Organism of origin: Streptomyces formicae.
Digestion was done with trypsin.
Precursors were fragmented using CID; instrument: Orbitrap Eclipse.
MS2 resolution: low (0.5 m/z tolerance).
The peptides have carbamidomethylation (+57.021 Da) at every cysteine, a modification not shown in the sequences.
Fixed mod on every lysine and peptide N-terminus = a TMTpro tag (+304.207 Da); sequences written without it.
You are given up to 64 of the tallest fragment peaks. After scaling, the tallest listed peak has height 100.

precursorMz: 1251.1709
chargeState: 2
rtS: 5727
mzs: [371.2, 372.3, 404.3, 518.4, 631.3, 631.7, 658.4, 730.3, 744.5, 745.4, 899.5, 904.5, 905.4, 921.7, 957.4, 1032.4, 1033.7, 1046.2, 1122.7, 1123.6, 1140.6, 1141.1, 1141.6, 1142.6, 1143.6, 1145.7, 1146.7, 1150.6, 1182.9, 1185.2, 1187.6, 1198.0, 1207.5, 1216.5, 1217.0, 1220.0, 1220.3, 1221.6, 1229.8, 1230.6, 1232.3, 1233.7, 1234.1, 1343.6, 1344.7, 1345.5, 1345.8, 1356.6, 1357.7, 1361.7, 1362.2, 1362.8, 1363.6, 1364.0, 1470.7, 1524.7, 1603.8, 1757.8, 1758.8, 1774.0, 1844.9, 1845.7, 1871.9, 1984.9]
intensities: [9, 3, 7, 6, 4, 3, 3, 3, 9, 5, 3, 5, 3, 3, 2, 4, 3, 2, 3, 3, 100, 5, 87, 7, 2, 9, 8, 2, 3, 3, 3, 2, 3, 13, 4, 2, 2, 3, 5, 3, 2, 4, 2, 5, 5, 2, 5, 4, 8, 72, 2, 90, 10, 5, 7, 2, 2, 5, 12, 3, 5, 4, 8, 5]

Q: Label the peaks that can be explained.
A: 371.2 = y(3) | 372.3 = y(3) 13C | 404.3 = b(1) | 518.4 = b(2) | 631.3 = b(3) | 658.4 = y(6) | 744.5 = b(4) | 745.4 = b(4) 13C | 899.5 = y(9) | 904.5 = b(5) | 905.4 = b(5) 13C | 1122.7 = y(12)-H2O | 1140.6 = y(12) | 1145.7 = b(7) | 1229.8 = b(8)-NH3 | 1230.6 = b(8)-NH3 13C | 1344.7 = b(9)-NH3 | 1345.5 = b(9)-NH3 13C | 1356.6 = y(14) | 1361.7 = b(9) | 1757.8 = y(17)

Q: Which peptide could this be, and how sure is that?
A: VNLLCQLTDPSGGLAATDPVR, probability 99%

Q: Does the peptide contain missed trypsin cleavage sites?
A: None present.

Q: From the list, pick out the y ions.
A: y3, y6, y9, y12, y14 and y17.

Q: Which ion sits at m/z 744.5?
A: Assignment for m/z 744.5: b(4), i.e. the first 4 residues (VNLL), charge 1+.

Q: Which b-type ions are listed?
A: b1, b2, b3, b4, b5, b7 and b9.